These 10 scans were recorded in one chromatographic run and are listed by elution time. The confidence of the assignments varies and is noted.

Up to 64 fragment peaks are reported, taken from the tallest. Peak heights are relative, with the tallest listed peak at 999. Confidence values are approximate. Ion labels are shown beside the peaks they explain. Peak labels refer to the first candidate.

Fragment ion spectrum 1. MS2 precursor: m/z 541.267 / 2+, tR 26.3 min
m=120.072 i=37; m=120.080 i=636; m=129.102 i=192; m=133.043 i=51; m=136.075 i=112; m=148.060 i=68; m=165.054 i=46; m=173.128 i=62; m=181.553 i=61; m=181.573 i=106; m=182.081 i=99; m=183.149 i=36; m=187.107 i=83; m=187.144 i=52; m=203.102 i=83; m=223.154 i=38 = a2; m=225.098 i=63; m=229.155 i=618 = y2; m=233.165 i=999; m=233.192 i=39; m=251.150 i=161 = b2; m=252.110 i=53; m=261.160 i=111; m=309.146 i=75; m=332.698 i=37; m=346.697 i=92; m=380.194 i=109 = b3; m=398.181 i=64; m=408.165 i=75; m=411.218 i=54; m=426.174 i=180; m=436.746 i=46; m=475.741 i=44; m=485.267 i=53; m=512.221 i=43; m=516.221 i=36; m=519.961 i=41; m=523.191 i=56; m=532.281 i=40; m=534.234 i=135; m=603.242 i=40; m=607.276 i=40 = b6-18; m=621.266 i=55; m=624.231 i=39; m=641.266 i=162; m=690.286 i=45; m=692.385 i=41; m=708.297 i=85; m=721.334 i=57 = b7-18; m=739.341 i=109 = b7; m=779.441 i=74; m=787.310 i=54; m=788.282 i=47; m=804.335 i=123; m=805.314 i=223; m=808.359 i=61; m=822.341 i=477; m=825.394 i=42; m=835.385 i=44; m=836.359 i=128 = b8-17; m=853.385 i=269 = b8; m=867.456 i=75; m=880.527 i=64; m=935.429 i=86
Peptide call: LHETGSNNPL (prob. 85%)
Protein match: Cytochrome b (MT-CYB, P00156)
Probably co-isolated: FINSSHNTY, 2+, precursor 541.75. Ions: 182.081 [y1], 261.160 [b2], 534.234 [y4], 621.266 [y5], 708.297 [y6], 822.341 [y7], 935.429 [y8]

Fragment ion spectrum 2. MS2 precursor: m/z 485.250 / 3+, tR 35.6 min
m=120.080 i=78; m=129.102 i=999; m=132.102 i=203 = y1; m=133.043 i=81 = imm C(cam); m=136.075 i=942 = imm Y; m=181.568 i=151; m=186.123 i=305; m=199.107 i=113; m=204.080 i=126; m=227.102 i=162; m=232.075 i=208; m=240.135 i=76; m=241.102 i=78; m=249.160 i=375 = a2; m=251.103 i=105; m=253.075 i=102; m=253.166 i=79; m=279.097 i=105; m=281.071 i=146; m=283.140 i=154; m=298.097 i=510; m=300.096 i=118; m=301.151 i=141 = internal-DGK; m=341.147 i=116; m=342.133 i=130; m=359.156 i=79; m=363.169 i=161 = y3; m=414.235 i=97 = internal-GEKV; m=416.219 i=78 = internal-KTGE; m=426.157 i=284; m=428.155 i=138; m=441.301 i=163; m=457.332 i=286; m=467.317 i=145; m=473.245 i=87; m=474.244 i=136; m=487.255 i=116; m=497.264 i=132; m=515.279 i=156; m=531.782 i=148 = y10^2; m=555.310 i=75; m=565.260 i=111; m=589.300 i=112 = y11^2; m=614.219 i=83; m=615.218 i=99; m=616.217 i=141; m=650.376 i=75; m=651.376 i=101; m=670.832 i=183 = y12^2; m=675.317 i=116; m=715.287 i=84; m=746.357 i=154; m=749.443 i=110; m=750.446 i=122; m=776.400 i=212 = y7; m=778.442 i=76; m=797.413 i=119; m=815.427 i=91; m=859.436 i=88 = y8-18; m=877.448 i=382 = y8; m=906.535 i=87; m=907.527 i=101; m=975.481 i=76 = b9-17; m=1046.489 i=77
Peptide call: IYDGKTGEKVC[Carbamidomethyl]AL (prob. 98%)
Protein match: WD repeat-containing protein 1 (WDR1, O75083)

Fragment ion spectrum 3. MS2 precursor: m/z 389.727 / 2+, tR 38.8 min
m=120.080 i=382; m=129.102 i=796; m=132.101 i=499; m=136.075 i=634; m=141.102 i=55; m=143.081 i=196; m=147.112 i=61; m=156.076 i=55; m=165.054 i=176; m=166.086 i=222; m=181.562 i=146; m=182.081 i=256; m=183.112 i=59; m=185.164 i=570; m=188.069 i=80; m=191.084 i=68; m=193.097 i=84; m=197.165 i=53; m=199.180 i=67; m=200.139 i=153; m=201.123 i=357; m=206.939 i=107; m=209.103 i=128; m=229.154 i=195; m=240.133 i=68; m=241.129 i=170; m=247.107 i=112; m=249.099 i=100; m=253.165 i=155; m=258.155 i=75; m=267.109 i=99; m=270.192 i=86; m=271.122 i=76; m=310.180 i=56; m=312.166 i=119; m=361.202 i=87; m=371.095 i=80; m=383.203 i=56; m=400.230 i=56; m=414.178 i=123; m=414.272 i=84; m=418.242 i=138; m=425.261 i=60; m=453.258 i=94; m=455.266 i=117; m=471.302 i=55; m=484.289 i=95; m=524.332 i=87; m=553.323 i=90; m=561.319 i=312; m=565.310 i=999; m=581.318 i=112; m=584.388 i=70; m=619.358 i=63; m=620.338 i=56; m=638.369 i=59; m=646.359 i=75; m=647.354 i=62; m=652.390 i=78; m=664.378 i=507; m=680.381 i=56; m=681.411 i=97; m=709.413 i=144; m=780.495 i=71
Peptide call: no confident match

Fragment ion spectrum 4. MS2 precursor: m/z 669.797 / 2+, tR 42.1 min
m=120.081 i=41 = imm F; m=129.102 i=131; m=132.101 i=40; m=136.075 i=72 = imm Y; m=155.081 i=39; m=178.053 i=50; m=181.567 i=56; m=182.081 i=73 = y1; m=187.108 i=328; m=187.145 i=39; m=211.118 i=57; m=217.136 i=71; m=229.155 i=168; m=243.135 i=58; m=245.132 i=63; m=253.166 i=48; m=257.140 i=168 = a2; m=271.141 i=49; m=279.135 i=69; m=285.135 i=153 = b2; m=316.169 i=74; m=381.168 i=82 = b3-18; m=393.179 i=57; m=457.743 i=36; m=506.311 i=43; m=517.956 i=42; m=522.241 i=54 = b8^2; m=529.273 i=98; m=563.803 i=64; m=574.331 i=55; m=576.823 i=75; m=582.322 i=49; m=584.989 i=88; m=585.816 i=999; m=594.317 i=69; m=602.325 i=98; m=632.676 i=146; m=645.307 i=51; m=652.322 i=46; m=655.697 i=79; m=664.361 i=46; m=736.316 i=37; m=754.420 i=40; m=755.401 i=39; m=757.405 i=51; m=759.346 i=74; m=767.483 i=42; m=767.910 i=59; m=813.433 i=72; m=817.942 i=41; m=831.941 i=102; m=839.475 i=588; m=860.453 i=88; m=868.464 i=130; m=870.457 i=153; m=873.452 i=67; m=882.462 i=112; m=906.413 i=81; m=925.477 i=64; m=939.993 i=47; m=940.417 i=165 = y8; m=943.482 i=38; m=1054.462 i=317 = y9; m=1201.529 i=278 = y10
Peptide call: HFNPRFEDGGY (prob. 98%)

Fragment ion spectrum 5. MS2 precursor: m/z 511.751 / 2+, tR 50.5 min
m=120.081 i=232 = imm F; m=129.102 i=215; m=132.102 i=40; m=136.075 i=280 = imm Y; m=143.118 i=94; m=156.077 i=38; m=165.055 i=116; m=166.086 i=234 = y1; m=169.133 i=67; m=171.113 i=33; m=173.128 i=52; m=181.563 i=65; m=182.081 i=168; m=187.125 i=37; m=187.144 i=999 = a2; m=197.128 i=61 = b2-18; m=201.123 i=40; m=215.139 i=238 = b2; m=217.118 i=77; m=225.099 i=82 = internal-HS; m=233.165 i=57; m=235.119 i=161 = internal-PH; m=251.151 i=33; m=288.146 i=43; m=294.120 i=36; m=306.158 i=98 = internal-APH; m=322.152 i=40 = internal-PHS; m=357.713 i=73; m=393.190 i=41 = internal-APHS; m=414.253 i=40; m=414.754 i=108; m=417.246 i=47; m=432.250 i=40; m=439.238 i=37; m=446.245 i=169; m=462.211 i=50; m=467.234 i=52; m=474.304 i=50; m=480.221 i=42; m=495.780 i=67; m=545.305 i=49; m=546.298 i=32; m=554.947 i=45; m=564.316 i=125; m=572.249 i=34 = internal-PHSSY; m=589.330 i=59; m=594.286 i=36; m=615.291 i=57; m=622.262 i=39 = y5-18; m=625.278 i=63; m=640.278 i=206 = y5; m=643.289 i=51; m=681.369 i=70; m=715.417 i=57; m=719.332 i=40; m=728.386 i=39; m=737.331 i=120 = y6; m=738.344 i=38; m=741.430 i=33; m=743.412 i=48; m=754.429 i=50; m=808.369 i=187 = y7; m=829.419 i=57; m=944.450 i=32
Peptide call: TLAPHSSYF (prob. 85%)
Protein match: Lysophosphatidylcholine acyltransferase 1 (LPCAT1, Q8NF37)

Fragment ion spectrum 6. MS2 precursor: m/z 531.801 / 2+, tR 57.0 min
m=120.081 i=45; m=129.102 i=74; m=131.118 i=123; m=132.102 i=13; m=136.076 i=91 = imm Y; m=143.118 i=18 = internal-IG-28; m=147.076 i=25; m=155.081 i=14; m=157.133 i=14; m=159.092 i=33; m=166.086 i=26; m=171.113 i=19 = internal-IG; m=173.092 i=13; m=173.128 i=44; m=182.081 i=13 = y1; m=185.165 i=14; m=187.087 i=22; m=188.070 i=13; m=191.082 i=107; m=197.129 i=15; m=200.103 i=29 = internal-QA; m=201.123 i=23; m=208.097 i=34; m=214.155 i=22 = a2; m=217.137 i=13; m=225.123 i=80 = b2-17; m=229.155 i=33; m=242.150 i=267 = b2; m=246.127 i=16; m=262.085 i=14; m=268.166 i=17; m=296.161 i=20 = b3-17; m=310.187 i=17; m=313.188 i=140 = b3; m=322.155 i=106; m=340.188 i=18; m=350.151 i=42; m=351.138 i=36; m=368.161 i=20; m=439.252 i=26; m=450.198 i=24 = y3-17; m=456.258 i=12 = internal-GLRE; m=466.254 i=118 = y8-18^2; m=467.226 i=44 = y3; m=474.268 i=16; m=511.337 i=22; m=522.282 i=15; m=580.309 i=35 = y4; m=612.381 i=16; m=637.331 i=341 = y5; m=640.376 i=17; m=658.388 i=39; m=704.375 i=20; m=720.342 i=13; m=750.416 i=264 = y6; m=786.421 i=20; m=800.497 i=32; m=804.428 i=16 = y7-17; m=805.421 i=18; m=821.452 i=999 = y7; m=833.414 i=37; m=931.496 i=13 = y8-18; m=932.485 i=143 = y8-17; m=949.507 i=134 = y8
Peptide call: IQAIGLREY (prob. 98%)
Protein match: Liprin-alpha-2 (PPFIA2, O75334)

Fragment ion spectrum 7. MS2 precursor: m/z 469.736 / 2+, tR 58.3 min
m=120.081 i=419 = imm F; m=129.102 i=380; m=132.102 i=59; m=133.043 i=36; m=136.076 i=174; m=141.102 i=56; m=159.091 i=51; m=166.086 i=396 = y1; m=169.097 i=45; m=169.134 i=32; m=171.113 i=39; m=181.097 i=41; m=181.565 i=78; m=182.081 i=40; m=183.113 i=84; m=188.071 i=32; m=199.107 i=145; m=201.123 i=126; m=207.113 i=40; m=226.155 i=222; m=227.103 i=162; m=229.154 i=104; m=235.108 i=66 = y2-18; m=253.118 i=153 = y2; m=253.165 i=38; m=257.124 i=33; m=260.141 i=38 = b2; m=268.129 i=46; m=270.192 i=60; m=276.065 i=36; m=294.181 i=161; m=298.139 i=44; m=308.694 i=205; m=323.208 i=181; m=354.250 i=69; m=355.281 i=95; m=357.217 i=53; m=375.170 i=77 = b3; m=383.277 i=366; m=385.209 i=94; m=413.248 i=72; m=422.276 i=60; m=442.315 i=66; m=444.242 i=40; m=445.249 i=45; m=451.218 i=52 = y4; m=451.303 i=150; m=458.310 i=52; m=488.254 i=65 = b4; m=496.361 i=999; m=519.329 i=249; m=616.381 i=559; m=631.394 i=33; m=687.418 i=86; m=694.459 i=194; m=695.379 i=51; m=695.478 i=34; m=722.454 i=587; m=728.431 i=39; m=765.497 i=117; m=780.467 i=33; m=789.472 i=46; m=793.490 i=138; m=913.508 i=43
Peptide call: MKDLPTSF (prob. 80%)

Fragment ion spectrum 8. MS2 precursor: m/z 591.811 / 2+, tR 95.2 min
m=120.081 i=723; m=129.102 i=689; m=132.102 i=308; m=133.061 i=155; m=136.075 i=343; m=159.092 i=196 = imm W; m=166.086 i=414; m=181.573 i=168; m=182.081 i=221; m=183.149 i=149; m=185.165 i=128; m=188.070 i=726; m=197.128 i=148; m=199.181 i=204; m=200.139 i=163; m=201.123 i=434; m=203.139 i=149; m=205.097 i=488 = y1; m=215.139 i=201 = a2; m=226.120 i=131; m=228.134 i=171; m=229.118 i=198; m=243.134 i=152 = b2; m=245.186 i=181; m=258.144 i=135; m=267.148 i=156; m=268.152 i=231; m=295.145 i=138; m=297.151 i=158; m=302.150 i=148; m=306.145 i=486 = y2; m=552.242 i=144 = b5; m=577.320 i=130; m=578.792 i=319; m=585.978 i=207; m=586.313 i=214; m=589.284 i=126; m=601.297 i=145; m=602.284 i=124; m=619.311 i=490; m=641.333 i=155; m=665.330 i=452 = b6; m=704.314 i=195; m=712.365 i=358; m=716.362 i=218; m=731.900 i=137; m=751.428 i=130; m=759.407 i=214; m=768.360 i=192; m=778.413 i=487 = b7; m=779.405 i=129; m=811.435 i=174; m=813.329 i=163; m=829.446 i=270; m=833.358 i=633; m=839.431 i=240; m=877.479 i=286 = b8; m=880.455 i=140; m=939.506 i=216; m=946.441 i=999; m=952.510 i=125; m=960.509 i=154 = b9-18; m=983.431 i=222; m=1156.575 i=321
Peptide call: LEDHGLLVTW (prob. 98%)
Protein match: E3 ubiquitin-protein ligase UBR3 (UBR3, Q6ZT12)
Probably co-isolated: KDLFDPIIEDRHGGY, 3+, precursor 592.30. Ions: 182.081 [y1], 589.284 [y5], 619.311 [b5], 704.314 [y6], 716.362 [b6], 829.446 [b7], 833.358 [y7], 946.441 [y8], 1156.575 [y10]

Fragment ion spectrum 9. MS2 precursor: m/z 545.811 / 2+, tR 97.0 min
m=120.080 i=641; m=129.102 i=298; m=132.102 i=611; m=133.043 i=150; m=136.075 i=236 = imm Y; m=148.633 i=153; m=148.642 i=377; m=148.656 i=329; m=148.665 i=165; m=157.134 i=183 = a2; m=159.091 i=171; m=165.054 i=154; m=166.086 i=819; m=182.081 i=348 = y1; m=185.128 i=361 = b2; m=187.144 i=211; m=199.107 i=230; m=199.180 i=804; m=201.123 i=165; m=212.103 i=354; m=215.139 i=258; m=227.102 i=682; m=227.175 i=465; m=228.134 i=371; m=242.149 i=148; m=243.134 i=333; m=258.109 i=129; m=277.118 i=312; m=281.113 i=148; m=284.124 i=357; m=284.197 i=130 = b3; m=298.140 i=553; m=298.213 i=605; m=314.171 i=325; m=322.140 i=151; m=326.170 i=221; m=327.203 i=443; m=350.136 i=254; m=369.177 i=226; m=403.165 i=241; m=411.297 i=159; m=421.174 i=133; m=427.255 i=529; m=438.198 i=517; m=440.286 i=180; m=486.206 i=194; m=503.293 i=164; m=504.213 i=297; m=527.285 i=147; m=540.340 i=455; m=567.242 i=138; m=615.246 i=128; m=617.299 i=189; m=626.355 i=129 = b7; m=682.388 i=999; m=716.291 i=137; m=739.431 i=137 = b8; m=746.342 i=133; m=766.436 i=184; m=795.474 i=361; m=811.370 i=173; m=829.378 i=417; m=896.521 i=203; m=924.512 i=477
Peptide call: ALVVAGDIAVY (prob. 75%)

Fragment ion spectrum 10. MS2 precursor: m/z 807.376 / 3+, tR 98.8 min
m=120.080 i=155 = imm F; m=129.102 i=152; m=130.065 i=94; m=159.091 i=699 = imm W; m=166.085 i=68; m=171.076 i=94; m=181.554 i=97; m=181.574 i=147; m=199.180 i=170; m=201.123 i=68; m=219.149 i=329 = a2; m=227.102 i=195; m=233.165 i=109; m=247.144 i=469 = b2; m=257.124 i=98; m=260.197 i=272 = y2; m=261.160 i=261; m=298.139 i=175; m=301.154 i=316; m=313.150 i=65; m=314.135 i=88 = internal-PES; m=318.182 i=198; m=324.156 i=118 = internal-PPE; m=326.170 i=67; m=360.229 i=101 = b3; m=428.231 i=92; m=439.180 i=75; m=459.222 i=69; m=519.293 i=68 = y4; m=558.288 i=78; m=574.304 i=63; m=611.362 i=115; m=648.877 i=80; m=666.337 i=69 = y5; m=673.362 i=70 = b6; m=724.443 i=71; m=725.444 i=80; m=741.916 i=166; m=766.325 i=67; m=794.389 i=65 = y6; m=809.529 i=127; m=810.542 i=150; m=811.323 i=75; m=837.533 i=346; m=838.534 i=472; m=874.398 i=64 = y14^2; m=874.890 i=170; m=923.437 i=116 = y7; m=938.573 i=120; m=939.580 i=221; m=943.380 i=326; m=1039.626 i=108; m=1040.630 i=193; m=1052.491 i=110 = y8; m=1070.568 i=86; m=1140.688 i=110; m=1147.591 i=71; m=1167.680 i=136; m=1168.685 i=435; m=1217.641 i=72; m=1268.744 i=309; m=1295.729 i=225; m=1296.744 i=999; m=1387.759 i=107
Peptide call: VFLPESPPEEGWEEQM[Oxidation]C[Carbamidomethyl]VKL (prob. 90%)
Protein match: ATP-dependent 6-phosphofructokinase, platelet type (PFKP, Q01813)
Probably co-isolated: LINNRLITTQQWL, 2+, precursor 806.96. Ions: 318.182 [y2], 574.304 [y4], 611.362 [b5], 837.533 [b7], 1039.626 [b9]

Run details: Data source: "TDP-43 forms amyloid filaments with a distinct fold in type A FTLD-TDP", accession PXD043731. Derived from Homo sapiens. Proteolysis was carried out with chymotrypsin. Note that the data were acquired on Orbitrap Eclipse with HCD fragmentation.